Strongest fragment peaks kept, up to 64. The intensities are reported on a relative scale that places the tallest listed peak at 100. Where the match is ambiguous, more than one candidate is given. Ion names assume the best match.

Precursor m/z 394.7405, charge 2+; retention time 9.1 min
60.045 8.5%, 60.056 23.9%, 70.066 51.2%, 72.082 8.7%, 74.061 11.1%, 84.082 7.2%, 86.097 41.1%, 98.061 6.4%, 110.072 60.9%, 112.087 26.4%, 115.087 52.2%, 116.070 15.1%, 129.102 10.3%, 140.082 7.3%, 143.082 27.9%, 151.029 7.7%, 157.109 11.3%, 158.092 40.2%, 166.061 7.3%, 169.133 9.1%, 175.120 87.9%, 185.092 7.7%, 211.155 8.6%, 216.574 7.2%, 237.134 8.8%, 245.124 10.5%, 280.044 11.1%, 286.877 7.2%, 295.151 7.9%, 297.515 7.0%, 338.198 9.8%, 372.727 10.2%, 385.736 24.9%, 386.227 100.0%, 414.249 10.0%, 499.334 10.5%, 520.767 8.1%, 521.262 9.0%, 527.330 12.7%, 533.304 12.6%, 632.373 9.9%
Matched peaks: 60.045 (imm. S), 72.082 (imm. V), 74.061 (imm. T), 86.097 (imm. L/I), 112.087 (imm. R-NH3), 157.109 (y(1)-H2O), 158.092 (y(1)-NH3), 175.120 (y(1)), 245.124 (y(2)-NH3), 385.736 (precursor-H2O^2), 386.227 (precursor-NH3^2), 414.249 (b(4)), 499.334 (a(5)), 527.330 (b(5)), 533.304 (y(5)), 632.373 (y(6))
Possible identities:
1. RVTGISR (0.99)
Modified residues: none
Formula: C32H61N13O10
Precursor error: +0.0 ppm
Bond coverage: 5 of 6
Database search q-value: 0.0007
Protein: Tryptophan synthase alpha chain (trpA, Q0RFY1)
Location: 164-170
Taxon: Frankia alni
Precursor neutral mass: 787.466 Da

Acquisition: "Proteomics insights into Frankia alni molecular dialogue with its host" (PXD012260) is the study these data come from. The biological source of the sample is Frankia alni ACN14a. The proteins had been digested by trypsin. The instrument was Q Exactive.